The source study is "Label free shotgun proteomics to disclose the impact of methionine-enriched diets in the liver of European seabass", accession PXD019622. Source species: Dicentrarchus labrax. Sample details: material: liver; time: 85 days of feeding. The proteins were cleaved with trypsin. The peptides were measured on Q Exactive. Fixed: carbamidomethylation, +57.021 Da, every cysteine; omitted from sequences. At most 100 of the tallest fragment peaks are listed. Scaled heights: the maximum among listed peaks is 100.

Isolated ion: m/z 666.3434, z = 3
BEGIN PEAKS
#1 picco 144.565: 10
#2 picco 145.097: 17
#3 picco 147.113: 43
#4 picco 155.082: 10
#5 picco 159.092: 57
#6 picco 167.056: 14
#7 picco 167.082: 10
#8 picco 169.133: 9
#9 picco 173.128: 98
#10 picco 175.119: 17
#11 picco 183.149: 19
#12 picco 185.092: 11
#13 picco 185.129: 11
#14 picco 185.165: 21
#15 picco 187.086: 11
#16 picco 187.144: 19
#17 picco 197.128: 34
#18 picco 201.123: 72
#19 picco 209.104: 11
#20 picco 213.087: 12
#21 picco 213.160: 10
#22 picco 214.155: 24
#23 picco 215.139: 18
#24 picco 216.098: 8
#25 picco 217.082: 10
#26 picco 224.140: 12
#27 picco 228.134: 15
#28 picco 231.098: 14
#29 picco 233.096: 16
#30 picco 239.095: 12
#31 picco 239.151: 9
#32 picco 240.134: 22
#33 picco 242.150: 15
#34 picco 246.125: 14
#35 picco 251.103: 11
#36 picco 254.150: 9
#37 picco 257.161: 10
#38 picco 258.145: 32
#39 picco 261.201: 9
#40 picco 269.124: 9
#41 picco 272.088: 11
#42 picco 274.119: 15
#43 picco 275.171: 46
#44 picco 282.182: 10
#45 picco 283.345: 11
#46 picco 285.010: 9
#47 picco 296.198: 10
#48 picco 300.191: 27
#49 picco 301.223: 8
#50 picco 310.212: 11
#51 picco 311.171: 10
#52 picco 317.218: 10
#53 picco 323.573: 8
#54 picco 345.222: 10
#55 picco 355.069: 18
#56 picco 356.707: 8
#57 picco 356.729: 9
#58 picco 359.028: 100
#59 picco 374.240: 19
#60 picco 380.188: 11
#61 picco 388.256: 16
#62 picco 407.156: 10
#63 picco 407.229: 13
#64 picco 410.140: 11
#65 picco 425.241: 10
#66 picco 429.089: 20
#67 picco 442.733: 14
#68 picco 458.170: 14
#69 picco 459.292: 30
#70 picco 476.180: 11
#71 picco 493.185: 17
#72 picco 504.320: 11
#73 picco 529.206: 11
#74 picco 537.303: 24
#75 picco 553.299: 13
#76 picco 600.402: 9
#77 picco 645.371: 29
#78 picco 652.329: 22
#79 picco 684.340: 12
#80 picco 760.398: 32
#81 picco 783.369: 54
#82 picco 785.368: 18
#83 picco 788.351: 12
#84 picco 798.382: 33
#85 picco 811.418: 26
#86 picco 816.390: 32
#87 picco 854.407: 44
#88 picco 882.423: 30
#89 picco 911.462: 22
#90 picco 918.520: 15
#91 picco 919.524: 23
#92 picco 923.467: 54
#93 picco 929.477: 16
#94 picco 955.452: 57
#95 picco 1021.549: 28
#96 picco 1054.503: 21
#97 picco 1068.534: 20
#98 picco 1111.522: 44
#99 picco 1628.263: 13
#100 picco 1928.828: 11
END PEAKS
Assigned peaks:
- y1, 147.113
- y2, 275.171
- y3, 374.240
- y4, 537.303
- y5, 652.329
- y6, 783.369
- y7, 854.407
- y8, 955.452
- y9, 1068.534
- b2, 242.150
- b8, 816.390
- b9, 929.477
- y2-H2O, 257.161
- y2-NH3, 258.145
- b2-H2O, 224.140
- b4-NH3, 425.241
- b5-H2O, 553.299
- b6-H2O, 684.340
- b8-H2O, 798.382
- b9-H2O, 911.462
- a2, 214.155
- int. GGL, 228.134
- int. MDY, 410.140
Sequences that fit:
* QIVTEMGGLLTAMDYVQK: secure, 99%
Mods: none; Calculated monoisotopic mass: 1996.0009 Da; Matched intensity: 29%; Organism: Dicentrarchus labrax; Measured neutral mass: 1996.008 Da